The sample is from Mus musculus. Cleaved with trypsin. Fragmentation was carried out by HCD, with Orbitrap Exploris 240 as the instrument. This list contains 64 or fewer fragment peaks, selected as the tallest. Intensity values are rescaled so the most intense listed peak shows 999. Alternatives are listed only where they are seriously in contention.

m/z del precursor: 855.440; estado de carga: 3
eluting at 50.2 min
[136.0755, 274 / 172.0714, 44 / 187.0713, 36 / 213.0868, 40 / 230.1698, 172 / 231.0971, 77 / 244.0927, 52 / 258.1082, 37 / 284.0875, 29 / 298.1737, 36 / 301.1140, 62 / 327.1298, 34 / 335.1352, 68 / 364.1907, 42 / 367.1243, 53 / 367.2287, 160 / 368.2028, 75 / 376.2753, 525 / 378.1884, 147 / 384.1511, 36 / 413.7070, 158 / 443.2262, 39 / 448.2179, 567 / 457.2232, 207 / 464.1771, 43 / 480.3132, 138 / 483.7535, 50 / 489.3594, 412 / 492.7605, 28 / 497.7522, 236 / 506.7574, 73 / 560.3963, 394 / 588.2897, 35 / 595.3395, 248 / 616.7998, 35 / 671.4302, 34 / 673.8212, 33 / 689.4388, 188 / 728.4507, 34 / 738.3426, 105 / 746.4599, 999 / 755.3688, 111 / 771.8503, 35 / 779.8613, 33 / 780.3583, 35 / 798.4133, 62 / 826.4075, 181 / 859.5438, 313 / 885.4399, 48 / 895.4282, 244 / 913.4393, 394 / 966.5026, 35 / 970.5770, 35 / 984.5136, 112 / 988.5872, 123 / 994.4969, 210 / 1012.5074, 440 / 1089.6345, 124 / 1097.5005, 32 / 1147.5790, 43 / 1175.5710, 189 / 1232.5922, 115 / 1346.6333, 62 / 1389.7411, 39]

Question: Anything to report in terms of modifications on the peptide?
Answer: Reportable modification: yes; a TMT 6/10/11-plex tag on the N-terminus, carbamidomethylation on C4 and a TMT 6/10/11-plex tag on K19.

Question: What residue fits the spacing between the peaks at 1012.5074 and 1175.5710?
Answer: The gap comes to 163.0636. The residue that fits is tyrosine (Y), residue mass 163.0633.

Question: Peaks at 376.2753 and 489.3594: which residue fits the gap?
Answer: A difference of 113.0841 is observed; it matches leucine or isoleucine (L/I), residue mass 113.0841.

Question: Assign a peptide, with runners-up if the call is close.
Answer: [+229.1629]-HIDC[+57.0215]ASVYGNETEIGEALK[+229.1629] - 99%

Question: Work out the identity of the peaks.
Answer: Imm-Y = 136.0755; int. GN = 172.0714; int. GE = 187.0713; int. ET-H2O = 213.0868; whole tag = 230.1698; int. ET = 231.0971; int. NE = 244.0927; int. GEA = 258.1082; b3++ = 298.1737; int. GNE = 301.1140; int. YGN = 335.1352; b1 = 367.2287; y1 = 376.2753; b4++ = 378.1884; b5++ = 413.7070; b6-H2O++ = 448.2179; b6++ = 457.2232; int. YGNE = 464.1771; b2 = 480.3132; y2 = 489.3594; b7-H2O++ = 497.7522; b7++ = 506.7574; y3 = 560.3963; b8++ = 588.2897; b3 = 595.3395; b9++ = 616.7998; y4-H2O = 671.4302; b10++ = 673.8212; y4 = 689.4388; y5-H2O = 728.4507; b11++ = 738.3426; y5 = 746.4599; b4 = 755.3688; b12-H2O++ = 779.8613; b12-NH3++ = 780.3583; a5 = 798.4133; b5 = 826.4075; y6 = 859.5438; a6 = 885.4399; b6-H2O = 895.4282; b6 = 913.4393; y7-H2O = 970.5770; a7 = 984.5136; y7 = 988.5872; b7-H2O = 994.4969; b7 = 1012.5074; y8 = 1089.6345; a8 = 1147.5790; b8 = 1175.5710; b9 = 1232.5922; b10 = 1346.6333; y11 = 1389.7411

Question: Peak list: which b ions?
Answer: b1, b2, b3, b4, b5, b6, b7, b8, b9, b10 and b11.

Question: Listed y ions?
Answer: y1, y2, y3, y4, y5, y6, y7, y8 and y11.

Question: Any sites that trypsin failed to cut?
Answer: No missed sites.